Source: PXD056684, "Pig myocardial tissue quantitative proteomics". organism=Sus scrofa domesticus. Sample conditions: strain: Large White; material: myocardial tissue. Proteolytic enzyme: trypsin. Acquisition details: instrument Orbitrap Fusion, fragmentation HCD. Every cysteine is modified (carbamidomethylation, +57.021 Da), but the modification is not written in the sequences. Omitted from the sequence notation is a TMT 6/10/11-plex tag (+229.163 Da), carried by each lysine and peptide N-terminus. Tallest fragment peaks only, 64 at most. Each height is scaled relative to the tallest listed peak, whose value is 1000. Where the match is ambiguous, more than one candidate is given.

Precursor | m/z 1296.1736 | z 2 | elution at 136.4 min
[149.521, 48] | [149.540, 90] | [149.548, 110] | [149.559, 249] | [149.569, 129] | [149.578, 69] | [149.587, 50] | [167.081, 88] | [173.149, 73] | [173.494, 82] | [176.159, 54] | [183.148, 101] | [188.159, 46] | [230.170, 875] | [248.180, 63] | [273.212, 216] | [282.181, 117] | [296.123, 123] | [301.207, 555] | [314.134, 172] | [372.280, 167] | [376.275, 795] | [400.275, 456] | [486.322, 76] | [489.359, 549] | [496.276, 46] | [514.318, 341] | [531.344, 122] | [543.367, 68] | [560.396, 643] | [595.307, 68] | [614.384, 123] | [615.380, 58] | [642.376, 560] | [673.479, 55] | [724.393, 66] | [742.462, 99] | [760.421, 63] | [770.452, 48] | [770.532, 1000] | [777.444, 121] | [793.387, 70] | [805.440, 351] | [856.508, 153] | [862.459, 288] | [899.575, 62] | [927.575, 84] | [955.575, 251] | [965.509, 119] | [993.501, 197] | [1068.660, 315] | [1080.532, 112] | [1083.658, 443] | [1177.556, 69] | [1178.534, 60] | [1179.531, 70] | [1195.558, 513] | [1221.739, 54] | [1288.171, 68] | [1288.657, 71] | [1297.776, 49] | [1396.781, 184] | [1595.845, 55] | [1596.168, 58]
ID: AVNQYGMSDPSEPSEPIALK
Confidence: firm
Other possibilities: none
Modifications: only the fixed ones; Formula: C108[13C]8H185N25[15N]2O37S; Error: -1.1 ppm; Backbone bonds with an ion: 16 of 19; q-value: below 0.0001; Precursor neutral mass: 2590.333 Da; Order not fixed by the main ion series: P10-E12, P13-S14
Marked peaks:
ion	m/z
y5+	770.532
cleaved tag	230.170
y1+	376.275
y3+	560.396
b4+	642.376
b1+	301.207
y2+	489.359
b9+	1195.558
b2+	400.275
y8+	1083.658
b5+	805.440
b3+	514.318
b6+	862.459
a1+	273.212
b7+	993.501
y11+	1396.781
int PSE	314.134
a2+	372.280
int PSE-H2O	296.123
a4+	614.384
a5+	777.444
a7+	965.509
int PIA	282.181
b8+	1080.532
a3+	486.322
b9-NH3+ iso1	1179.531
b9-H2O+	1177.556
y3-NH3+	543.367
int PSEPIA	595.307
y6+	899.575
b9-NH3+	1178.534
y4+	673.479